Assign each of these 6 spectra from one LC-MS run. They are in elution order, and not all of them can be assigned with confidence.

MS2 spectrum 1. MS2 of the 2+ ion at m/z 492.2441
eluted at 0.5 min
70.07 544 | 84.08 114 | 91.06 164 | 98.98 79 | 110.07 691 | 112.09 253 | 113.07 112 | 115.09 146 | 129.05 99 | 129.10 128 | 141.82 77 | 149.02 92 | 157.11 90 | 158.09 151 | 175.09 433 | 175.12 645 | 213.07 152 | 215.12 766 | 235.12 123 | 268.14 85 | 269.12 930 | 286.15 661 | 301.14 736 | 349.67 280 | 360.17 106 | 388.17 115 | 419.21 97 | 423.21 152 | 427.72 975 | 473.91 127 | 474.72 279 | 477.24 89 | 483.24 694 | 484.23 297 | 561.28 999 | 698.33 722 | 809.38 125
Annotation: {"y(4)": 561.28, "y(6)++": 427.72, "b(2)-NH3": 269.12, "y(5)": 698.33, "parent-H2O++": 483.24, "imm(H)": 110.07, "b(2)": 286.15, "y(1)": 175.12, "imm(P)": 70.07, "y(5)++": 349.67, "imm(R-NH3)": 112.09, "b(3)": 423.21, "y(1)-NH3": 158.09, "b(6)": 809.38, "internal HP": 235.12, "y(2)-NH3": 360.17, "y(6)-NH3++": 419.21, "y(1)-H2O": 157.11, "b(2)-H2O": 268.14}
Candidates:
1) ERHPSW(+15.99)R (more likely than not, 70%)

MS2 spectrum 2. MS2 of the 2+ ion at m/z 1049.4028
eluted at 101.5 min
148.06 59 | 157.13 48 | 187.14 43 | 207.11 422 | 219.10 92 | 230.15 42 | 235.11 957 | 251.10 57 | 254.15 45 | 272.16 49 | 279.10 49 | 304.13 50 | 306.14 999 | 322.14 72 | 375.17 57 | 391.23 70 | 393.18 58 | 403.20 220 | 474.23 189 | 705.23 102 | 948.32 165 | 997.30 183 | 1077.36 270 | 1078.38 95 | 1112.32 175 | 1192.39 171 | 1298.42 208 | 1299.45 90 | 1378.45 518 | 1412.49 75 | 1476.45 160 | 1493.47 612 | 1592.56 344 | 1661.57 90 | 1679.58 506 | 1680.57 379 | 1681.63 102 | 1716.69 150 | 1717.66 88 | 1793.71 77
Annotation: {"b(3)": 306.14, "b(2)": 235.11, "y(13)": 1493.47, "y(12)": 1378.45, "y(15)": 1679.58, "a(2)": 207.11, "y(14)": 1592.56, "y(9)": 1077.36, "y(10)": 1192.39, "y(8)": 948.32, "y(13)-NH3": 1476.45, "y(6)": 705.23, "y(2)": 219.10, "y(15)-H2O": 1661.57, "y(1)": 148.06, "internal DY-CO": 251.10, "internal ALS": 272.16, "internal DY": 279.10, "internal ALS-H2O": 254.15}
Candidates:
1) YAALSVDGEDENEGEDYAE + a sodium ion in place of a proton (+21.982 Da) (site open) (highly likely, 90%)
Protein match: Eukaryotic translation initiation factor 4B (EIF4B, P23588)
Position in protein: 593-611

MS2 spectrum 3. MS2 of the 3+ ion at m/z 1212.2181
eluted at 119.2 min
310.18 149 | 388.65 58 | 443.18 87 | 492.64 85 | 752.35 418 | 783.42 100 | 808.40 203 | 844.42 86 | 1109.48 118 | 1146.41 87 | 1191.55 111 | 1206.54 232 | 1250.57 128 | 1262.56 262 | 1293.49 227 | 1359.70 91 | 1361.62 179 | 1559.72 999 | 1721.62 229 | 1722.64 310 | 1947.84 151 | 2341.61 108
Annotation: {"y(14)": 1559.72, "y(6)": 752.35, "b(15) isotope": 1722.64, "y(11)": 1262.56, "parent-NH3+++": 1206.54, "b(15)": 1721.62, "b(11)": 1293.49, "y(12)": 1361.62, "b(17)": 1947.84, "y(2)": 310.18, "y(10)": 1191.55, "b(10)": 1146.41, "internal PETD": 443.18, "y(15)++": 844.42}
Candidates:
1) SIDDTSNFDEFPESDILKPTVATSNHPETDYK + a sodium ion in place of a proton (+21.982 Da) (site open) (about even, 40%)

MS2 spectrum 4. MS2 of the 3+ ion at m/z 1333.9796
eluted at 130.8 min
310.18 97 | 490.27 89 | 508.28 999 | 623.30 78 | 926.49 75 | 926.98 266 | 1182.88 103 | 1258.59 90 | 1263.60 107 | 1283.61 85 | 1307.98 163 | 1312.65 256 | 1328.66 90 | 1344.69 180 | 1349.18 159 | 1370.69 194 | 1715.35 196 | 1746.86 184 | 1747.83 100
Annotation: {"y(4)": 508.28, "parent-CH4SO+++": 1312.65, "y(11)": 1370.69, "b(30)++": 1746.86, "y(22)++": 1349.18, "y(2)": 310.18, "y(4)-H2O": 490.27, "y(5)": 623.30, "b(9)": 926.49}
Candidates:
1) VLQN(+0.98)GGDKLETM(+15.99)PLYLEDDIRPDIKDDIYDPTYK (about even, 55%)

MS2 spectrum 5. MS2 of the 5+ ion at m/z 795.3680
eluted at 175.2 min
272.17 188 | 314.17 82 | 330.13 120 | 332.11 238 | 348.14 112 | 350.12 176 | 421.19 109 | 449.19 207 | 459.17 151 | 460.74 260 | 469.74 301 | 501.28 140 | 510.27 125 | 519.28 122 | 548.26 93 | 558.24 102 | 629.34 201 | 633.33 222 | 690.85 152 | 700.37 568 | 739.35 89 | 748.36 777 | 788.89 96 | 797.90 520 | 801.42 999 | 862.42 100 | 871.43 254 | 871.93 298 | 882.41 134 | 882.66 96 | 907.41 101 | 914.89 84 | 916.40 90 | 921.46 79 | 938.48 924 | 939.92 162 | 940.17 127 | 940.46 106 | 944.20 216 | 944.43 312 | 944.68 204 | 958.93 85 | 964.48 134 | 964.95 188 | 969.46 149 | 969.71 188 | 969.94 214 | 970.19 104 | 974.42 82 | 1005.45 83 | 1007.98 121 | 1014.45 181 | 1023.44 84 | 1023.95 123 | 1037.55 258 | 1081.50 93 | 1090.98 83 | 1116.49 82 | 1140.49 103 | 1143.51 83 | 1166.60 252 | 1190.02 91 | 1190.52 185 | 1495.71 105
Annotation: {"y(7)": 801.42, "y(8)": 938.48, "y(13)++": 748.36, "y(6)": 700.37, "y(14)++": 797.90, "y(8)++": 469.74, "y(15)++ isotope": 871.93, "y(8)-H2O++": 460.74, "y(9)": 1037.55, "y(15)++": 871.43, "y(10)": 1166.60, "b(3)-H2O": 332.11, "y(11)++": 633.33, "b(4)": 449.19, "y(5)": 629.34, "y(2)": 272.17, "b(20)++ isotope": 1190.52, "b(18)-H2O++": 1014.45, "b(3)": 350.12, "y(12)++": 690.85, "internal DDVE": 459.17, "y(4)": 501.28, "y(16)++": 964.48, "y(9)-H2O++": 510.27, "b(18)++ isotope": 1023.95, "y(9)++": 519.28, "y(17)++": 1007.98, "internal VDD": 330.13, "internal C(+45.99)VV": 348.14, "a(4)": 421.19, "y(13)": 1495.71, "y(14)-H2O++": 788.89, "b(5)": 548.26, "b(20)++": 1190.02, "y(13)-H2O++": 739.35, "b(18)++": 1023.44, "b(19)++": 1116.49}
Candidates:
1) VTC(+45.99)VVVDISKDDPEVQFSWFVDDVEVHTAQTQPR plus a calcium ion in place of two protons (+37.947 Da), site not determined (highly likely, 90%)

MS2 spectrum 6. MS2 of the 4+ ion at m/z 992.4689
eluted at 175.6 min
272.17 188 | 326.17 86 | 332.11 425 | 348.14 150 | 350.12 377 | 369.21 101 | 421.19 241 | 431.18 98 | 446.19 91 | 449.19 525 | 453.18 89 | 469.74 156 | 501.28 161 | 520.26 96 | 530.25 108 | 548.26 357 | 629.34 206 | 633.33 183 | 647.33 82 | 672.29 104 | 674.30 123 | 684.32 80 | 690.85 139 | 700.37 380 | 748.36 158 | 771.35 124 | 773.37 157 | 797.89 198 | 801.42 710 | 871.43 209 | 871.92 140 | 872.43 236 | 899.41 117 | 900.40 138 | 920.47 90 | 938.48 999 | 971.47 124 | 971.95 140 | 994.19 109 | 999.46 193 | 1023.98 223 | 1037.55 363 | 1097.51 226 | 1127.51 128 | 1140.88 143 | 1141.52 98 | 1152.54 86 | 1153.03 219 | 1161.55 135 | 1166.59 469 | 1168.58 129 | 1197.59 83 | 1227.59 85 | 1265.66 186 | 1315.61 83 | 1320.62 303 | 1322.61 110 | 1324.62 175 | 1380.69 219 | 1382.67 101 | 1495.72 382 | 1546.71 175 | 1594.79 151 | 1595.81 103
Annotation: {"y(8)": 938.48, "y(7)": 801.42, "b(4)": 449.19, "y(10)": 1166.59, "b(3)-H2O": 332.11, "y(13)": 1495.72, "y(6)": 700.37, "b(3)": 350.12, "y(9)": 1037.55, "b(5)": 548.26, "b(12)": 1320.62, "a(4)": 421.19, "y(18)++": 1097.51, "y(17)++": 1023.98, "y(12)": 1380.69, "y(19)-NH3++": 1153.03, "y(15)++": 871.43, "y(5)": 629.34, "y(14)++": 797.89, "y(2)": 272.17, "y(11)": 1265.66, "y(11)++": 633.33, "b(14)": 1546.71, "y(4)": 501.28, "y(13)++": 748.36, "y(8)++": 469.74, "y(14)": 1594.79, "y(16)-NH3++": 971.95, "y(12)++": 690.85, "y(19)++": 1161.55, "b(5)-H2O": 530.25, "b(4)-H2O": 431.18, "a(5)": 520.26, "internal SKDD": 446.19, "y(8)-H2O": 920.47, "internal FSW(+31.99)": 453.18, "y(19)-H2O++": 1152.54, "internal PEV": 326.17, "y(22)-NH3++": 1315.61, "b(6)": 647.33}
Candidates:
1) VTC(+45.99)VVVDISKDDPEVQFSW(+31.99)FVDDVEVHTAQTQPR (highly likely, 85%)
Precursor error: +0.3 ppm
Order not shown by the fragments: V1-C3, D7-D12, P13-E14, S18-W19, T31-Q32, P33-R34

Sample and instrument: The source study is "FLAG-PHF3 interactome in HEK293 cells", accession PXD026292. This sample is of Homo sapiens origin. The study identifies PHF3 as a reader of the phosphorylated RNA polymerase II C-terminal domain and a regulator of transcription and mRNA stability. This dataset maps the PHF3 interactome: FLAG-tagged PHF3 was transiently expressed in HEK293T cells and immunoprecipitated with anti-FLAG beads, with empty-vector immunoprecipitations as controls, across several independent experiments. The sample: strain: HEK293T; material: cells (anti-FLAG immunoprecipitate); treatment: empty vector control; time: 48 h after transfection; extract: glycine eluate, trypsin digest. The digesting enzyme was trypsin. The mass spectrometer used was Q Exactive, with HCD as the fragmentation method.